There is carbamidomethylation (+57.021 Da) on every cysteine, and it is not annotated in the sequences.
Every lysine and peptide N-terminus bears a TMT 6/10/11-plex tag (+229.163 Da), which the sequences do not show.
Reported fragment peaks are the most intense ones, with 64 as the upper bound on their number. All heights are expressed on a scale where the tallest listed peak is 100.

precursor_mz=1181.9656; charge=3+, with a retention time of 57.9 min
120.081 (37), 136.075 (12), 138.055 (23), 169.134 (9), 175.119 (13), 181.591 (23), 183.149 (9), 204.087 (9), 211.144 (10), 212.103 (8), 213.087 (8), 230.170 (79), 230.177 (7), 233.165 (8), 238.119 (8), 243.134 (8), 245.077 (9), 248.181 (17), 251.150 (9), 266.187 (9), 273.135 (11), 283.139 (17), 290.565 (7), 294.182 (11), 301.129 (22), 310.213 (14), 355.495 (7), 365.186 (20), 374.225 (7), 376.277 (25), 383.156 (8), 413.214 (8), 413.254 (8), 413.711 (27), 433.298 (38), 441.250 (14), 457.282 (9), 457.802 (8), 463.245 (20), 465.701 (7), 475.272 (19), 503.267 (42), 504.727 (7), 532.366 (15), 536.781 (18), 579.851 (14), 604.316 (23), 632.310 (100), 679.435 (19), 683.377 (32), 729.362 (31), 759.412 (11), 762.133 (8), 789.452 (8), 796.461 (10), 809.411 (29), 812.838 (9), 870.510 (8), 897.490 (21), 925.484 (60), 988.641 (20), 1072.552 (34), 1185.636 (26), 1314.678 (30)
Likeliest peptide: GSEEPPVFLEIHYTGSPNATEAPLVFVGK
Estimated probability: 0.90
Competing matches: nothing close
Modified residues: only the fixed ones | Theoretical neutral mass: 3542.8703 Da | Cleavages seen: 13 of 28 | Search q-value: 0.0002 | Protein: Cytosol aminopeptidase (Lap3, Q68FS4) | Position in protein: 254-282 | Organism: Rattus norvegicus | Observed mass: 3542.875 Da | Order taken from the database: G1-S2, P6-V7, I11-A22, P23-V25
Fragment assignments: 120.081 = imm. F | 136.075 = imm. Y | 183.149 = int. PL-CO | 211.144 = int. PL | 212.103 = int. PN | 230.170 = tag ion | 243.134 = int. LE | 251.150 = int. IH | 273.135 = int. HY-CO | 283.139 = int. PNA | 294.182 = int. PPV | 301.129 = int. HY | 310.213 = int. PLV | 374.225 = b2 | 376.277 = y1 | 433.298 = y2 | 441.250 = int. PPVF | 457.282 = int. PVFL | 475.272 = a3 | 503.267 = b3 | 532.366 = y3 | 604.316 = a4 | 632.310 = b4 | 679.435 = y4 | 683.377 = int. PPVFLE | 729.362 = b5 | 897.490 = a7 | 925.484 = b7 | 988.641 = y7 | 1072.552 = b8 | 1185.636 = b9 | 1314.678 = b10

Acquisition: Material from Rattus norvegicus was analysed. Sample conditions: material: whole brain. The enzyme used for digestion was trypsin. Acquisition: HCD on Orbitrap Fusion.